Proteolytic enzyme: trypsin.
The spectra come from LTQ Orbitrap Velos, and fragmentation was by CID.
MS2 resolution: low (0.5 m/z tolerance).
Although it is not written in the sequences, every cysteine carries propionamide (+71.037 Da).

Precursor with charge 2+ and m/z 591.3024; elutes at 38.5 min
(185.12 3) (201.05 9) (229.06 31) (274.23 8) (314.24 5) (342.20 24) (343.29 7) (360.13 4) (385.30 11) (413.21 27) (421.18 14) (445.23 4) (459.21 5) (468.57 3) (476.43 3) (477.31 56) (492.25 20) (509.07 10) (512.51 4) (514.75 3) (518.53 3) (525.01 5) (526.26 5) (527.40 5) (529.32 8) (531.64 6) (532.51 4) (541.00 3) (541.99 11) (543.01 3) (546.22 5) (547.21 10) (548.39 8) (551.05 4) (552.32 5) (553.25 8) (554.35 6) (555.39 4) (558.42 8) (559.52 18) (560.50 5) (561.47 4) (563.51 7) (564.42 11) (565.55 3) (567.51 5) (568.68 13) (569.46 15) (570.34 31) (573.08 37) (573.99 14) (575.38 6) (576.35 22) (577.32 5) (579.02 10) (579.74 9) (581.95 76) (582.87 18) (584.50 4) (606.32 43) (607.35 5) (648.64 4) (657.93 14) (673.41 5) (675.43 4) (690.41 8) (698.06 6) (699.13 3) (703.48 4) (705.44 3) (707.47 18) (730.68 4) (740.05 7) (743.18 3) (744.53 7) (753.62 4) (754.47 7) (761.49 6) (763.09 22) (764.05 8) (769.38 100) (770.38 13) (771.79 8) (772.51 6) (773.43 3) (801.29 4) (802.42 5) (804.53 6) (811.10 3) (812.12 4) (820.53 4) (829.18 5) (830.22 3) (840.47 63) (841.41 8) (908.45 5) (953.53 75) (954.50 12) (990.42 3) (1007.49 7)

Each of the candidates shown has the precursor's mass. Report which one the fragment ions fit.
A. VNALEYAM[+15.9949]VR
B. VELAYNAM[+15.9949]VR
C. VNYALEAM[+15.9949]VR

(B)

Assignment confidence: confident
Annotated peaks:
m/z 201.05: a2
m/z 229.06: b2
m/z 274.23: y2
m/z 314.24: a3
m/z 342.20: b3
m/z 385.30: y6^2 or a4
m/z 413.21: b4
m/z 421.18: y3
m/z 477.31: y8^2
m/z 492.25: y4
m/z 541.99: y9^2
m/z 576.35: b5
m/z 577.32: b5 13C
m/z 581.95: precursor-H2O^2
m/z 606.32: y5
m/z 607.35: y5 13C
m/z 673.41: b6-NH3
m/z 690.41: b6
m/z 761.49: b7
m/z 769.38: y6
m/z 770.38: y6 13C
m/z 840.47: y7
m/z 841.41: y7 13C
m/z 908.45: b8
m/z 953.53: y8
m/z 954.50: y8 13C
m/z 990.42: b9-NH3
m/z 1007.49: b9